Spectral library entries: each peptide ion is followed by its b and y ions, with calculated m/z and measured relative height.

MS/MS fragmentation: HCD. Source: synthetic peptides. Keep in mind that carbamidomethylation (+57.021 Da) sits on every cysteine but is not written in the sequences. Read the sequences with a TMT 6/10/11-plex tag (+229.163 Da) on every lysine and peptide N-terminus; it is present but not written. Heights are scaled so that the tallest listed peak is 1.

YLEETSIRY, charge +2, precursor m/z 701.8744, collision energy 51
182.081, 0.02 y1
338.182, 0.09 y2
393.234, 1.00 b1
451.266, 0.03 y3
506.318, 0.64 b2
538.298, 0.04 y4
635.360, 0.75 b3
639.346, 0.06 y5
764.403, 0.40 b4
768.389, 0.02 y6
865.450, 0.07 b5
952.482, 0.02 b6
1010.515, 0.03 y8

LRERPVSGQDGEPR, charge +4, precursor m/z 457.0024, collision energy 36
136.589, 0.02 y2(2+)
175.119, 0.26 y1
250.181, 0.03 b2(2+)
272.172, 1.00 y2
314.703, 0.02 b3(2+)
327.545, 0.01 b6(3+)
343.254, 0.01 b1
356.556, 0.03 b7(3+)
375.563, 0.05 b8(3+)
392.753, 0.03 b4(2+)
401.214, 0.03 y3
418.249, 0.10 b9(3+)
456.591, 0.41 b10(3+)
458.236, 0.31 y4
475.598, 0.16 b11(3+)
490.814, 0.02 b6(2+)
518.613, 0.10 b12(3+)
534.330, 0.04 b7(2+)
550.964, 0.01 b13(3+)
562.841, 0.23 b8(2+)
573.263, 0.23 y5
599.302, 0.01 y11(2+)
626.870, 0.08 b9(2+)
663.823, 0.01 y12(2+)
701.321, 0.01 y6
712.894, 0.16 b11(2+)
758.343, 0.03 y7
777.415, 0.02 b12(2+)
845.375, 0.02 y8

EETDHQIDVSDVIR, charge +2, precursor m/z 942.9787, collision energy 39
175.119, 0.58 y1
288.203, 0.10 y2
359.213, 0.32 b1
387.271, 0.79 y3
488.255, 0.26 b2
502.298, 0.07 y4
541.769, 0.05 b7(2+)
589.303, 0.16 b3
599.283, 0.48 b8(2+)
648.817, 0.05 b9(2+)
688.399, 0.74 y6
704.330, 1.00 b4
749.847, 0.18 b11(2+)
803.426, 0.15 y7
841.389, 0.24 b5
916.510, 0.10 y8
969.448, 0.18 b6
1044.568, 0.09 y9
1082.532, 0.04 b7
1181.627, 0.38 y10
1197.558, 0.14 b8
1296.654, 0.06 y11
1498.686, 0.04 b11

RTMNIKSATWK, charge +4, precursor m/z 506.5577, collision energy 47
193.639, 0.04 b1(2+)
244.163, 0.03 b2(2+)
366.705, 0.09 b4(2+)
376.276, 1.00 y1
423.247, 0.03 b5(2+)
430.597, 0.04 b7(3+)
487.319, 0.06 b2
562.355, 0.19 y2
589.869, 0.04 y6(2+)
618.359, 0.05 b3
645.392, 0.11 b7(2+)
663.403, 0.12 y3
680.910, 0.04 b8(2+)
732.402, 0.06 b4
734.440, 0.05 y4
821.472, 0.07 y5
845.486, 0.08 b5

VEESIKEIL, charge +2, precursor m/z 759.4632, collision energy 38
329.239, 0.33 b1
458.281, 0.28 b2
572.853, 0.28 b6(2+)
587.324, 0.22 b3
637.374, 1.00 b7(2+)
674.356, 0.28 b4
693.916, 0.43 b8(2+)
731.486, 0.21 y4
787.440, 0.21 b5
844.570, 0.07 y5
931.603, 0.14 y6
1060.645, 0.12 y7
1189.688, 0.22 y8

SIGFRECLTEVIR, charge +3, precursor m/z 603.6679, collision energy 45
175.119, 1.00 y1
288.203, 0.10 y2
317.202, 0.23 b1
387.271, 0.18 y3
395.742, 0.06 b5(2+)
430.286, 0.16 b2
460.264, 0.03 b6(2+)
487.308, 0.37 b3
516.314, 0.11 y4
540.279, 0.14 b7(2+)
596.821, 0.05 b8(2+)
617.362, 0.23 y5
634.376, 0.17 b4
647.345, 0.09 b9(2+)
690.359, 0.06 y11(2+)
711.866, 0.22 b10(2+)
730.446, 0.13 y6
746.901, 0.02 y12(2+)
761.400, 0.02 b11(2+)
817.942, 0.02 b12(2+)
890.476, 0.15 y7
919.520, 0.03 b6
1019.519, 0.14 y8
1422.725, 0.04 b10

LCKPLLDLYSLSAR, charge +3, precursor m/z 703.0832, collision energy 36
175.119, 0.23 y1
246.156, 0.03 y2
333.188, 0.04 y3
343.254, 0.14 b1
430.775, 0.31 b3(2+)
446.272, 0.04 y4
479.301, 0.04 b4(2+)
503.285, 0.09 b2
533.304, 0.09 y5
535.843, 0.27 b5(2+)
592.385, 0.16 b6(2+)
649.899, 1.00 b7(2+)
696.367, 0.12 y6
706.441, 0.34 b8(2+)
787.973, 0.20 b9(2+)
802.982, 0.08 y12(2+)
809.452, 0.52 y7
831.489, 0.21 b10(2+)
860.543, 0.02 b3
882.998, 0.22 y13(2+)
888.031, 0.04 b11(2+)
924.479, 0.20 y8
931.547, 0.06 b12(2+)
967.065, 0.09 b13(2+)
1037.563, 0.14 y9
1150.647, 0.04 y10
1247.699, 0.38 y11
1298.791, 0.02 b7

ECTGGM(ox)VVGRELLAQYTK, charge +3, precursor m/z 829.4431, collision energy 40
359.213, 0.62 b1
376.276, 1.00 y1
477.323, 0.50 y2
519.243, 0.28 b2
620.291, 0.14 b3
640.387, 0.54 y3
675.901, 0.04 y9(2+)
677.313, 0.09 b4
704.411, 0.10 y10(2+)
734.334, 0.33 b5
753.946, 0.12 y11(2+)
768.445, 0.36 y4
803.480, 0.24 y12(2+)
824.423, 0.09 b13(2+)
839.482, 0.64 y5
881.369, 0.17 b6
952.567, 0.36 y6
980.438, 0.13 b7
1065.651, 0.15 y7
1079.506, 0.08 b8
1194.693, 0.15 y8

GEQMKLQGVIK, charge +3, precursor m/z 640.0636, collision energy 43
287.192, 0.22 b1
376.276, 1.00 y1
416.234, 0.44 b2
489.360, 0.45 y2
516.799, 0.38 b5(2+)
544.293, 0.40 b3
573.341, 0.15 b6(2+)
588.428, 0.09 y3
622.429, 0.04 y7(2+)
637.371, 0.22 b7(2+)
645.450, 0.35 y4
665.881, 0.34 b8(2+)
675.333, 0.19 b4
687.949, 0.03 y8(2+)
715.416, 0.14 b9(2+)
751.978, 0.02 y9(2+)
771.958, 0.04 b10(2+)
773.508, 0.15 y5
886.592, 0.13 y6
1032.591, 0.04 b5
1145.675, 0.03 b6
1273.734, 0.05 b7
1330.755, 0.02 b8

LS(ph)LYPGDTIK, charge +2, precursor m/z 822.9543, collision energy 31
343.254, 0.47 b1
376.276, 0.62 y1
489.360, 0.12 y2
510.253, 0.07 b2
590.407, 0.54 y3
623.337, 0.03 b3
705.434, 0.06 y4
762.456, 0.07 y5
786.400, 0.19 b4
859.509, 1.00 y6
1022.572, 0.22 y7
1055.501, 0.04 b7
1135.656, 0.11 y8

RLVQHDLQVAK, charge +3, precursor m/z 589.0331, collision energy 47
193.639, 0.07 b1(2+)
250.181, 0.03 b2(2+)
299.716, 0.02 b3(2+)
363.745, 0.13 b4(2+)
376.276, 0.39 y1
386.271, 0.14 b1
432.274, 0.14 b5(2+)
447.313, 0.53 y2
489.788, 1.00 b6(2+)
499.355, 0.04 b2
598.424, 0.12 b3
610.359, 0.06 b8(2+)
674.440, 0.08 y4
726.482, 0.16 b4
787.524, 0.04 y5
863.541, 0.02 b5
902.551, 0.03 y6
978.568, 0.09 b6

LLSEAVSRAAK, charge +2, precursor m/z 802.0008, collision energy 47
343.254, 1.00 b1
376.276, 0.34 y1
447.313, 0.22 y2
456.338, 0.41 b2
466.298, 0.03 y7(2+)
518.350, 0.26 y3
543.370, 0.20 b3
574.335, 0.08 y9(2+)
672.413, 0.44 b4
674.451, 0.04 y4
743.450, 0.44 b5
761.483, 0.04 y5
842.518, 0.17 b6
860.552, 0.03 y6
929.551, 0.08 b7
931.589, 0.11 y7
1060.631, 0.02 y8
1085.652, 0.03 b8
1147.663, 0.08 y9
1227.726, 0.02 b10
1260.747, 0.08 y10

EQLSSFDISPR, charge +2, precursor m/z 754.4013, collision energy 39
175.119, 0.62 y1
272.172, 0.16 y2
359.213, 0.31 b1
472.288, 1.00 y4
487.271, 0.28 b2
587.315, 0.04 y5
600.355, 0.15 b3
687.387, 0.14 b4
774.419, 0.18 b5
908.447, 0.11 y8
921.488, 0.05 b6
1021.531, 0.09 y9
1036.515, 0.57 b7
1149.590, 0.18 y10
1236.631, 0.05 b9

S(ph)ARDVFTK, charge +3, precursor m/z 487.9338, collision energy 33
239.165, 0.05 y2(2+)
312.657, 0.87 b3(2+)
312.700, 0.04 y3(2+)
370.171, 0.97 b4(2+)
376.276, 0.40 y1
397.169, 0.27 b1
419.705, 0.56 b5(2+)
477.323, 1.00 y2
493.239, 0.31 b6(2+)
497.798, 0.15 y6(2+)
533.316, 0.83 y7(2+)
543.763, 0.04 b7(2+)
624.392, 0.51 y3
723.460, 0.27 y4
838.487, 0.24 y5